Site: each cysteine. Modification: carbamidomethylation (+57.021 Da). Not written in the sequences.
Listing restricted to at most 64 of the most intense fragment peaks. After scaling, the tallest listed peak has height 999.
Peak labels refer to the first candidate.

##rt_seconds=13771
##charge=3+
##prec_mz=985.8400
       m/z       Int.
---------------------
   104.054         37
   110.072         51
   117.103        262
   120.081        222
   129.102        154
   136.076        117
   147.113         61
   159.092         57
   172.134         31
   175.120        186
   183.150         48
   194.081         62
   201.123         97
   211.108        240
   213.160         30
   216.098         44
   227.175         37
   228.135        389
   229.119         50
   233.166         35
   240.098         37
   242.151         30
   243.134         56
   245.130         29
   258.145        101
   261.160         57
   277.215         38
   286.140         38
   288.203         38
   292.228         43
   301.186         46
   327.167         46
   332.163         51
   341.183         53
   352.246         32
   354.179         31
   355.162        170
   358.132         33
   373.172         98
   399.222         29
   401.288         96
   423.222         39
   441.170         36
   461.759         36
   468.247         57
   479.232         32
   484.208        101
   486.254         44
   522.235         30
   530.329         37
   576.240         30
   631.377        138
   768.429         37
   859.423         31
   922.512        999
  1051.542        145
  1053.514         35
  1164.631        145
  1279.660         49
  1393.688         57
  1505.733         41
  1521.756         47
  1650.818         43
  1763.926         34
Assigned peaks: 175.12 (y1 +R) | 288.20 (y2 +L) | 401.29 (y3 +L) | 530.33 (y4 +E) | 631.38 (y5 +T) | 768.43 (y6 +H) | 922.51 (y8 +PG) | 461.76 (y8++) | 1051.54 (y9 +E) | 1164.63 (y10 +L) | 1279.66 (y11 +D) | 1393.69 (y12 +N) | 1521.76 (y13 +Q) | 1650.82 (y14 +E) | 1763.93 (y15 +L) | 228.14 (b2 +VQ) | 211.11 (b2-NH3) | 354.18 (b4-H2O) | 355.16 (b4-NH3) | 468.25 (b5-NH3) | 201.12 (internal-LD-CO) | 216.10 (internal-QS) | 227.18 (internal-LL) | 229.12 (internal-LD) | 233.17 (internal-LF-CO) | 243.13 (internal-LE) | 245.13 (internal-ML) | 258.15 (internal-SGL) | 261.16 (internal-LF) | 286.14 (internal-GLD) | 332.16 (internal-SML) | 373.17 (internal-SGLD) | 399.22 (internal-GLDL) | 479.23 (internal-LFSM) | 104.05 (Imm-M) | 110.07 (Imm-H) | 120.08 (Imm-F)
Leading candidate: VQSGLDLFSMLLEQNDLEPGHTELLR selected as M+1 [highly likely]
Modified residues: none
Formula: C129H208N34O43S
Calculated mass: 2953.4855 Da
Share of listed intensity explained: 72%
Bonds covered: 15 of 25
Observed mass: 2954.498 Da (M+1 peak)

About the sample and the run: Species of origin: Homo sapiens. Recorded for this sample: material: peripheral blood mononuclear cells; treatment: untreated control; extract: cytoplasmic proteins; method: LC-MS/MS, Q Exactive. Peptides were produced with trypsin as the protease. The experiment used HCD for fragmentation.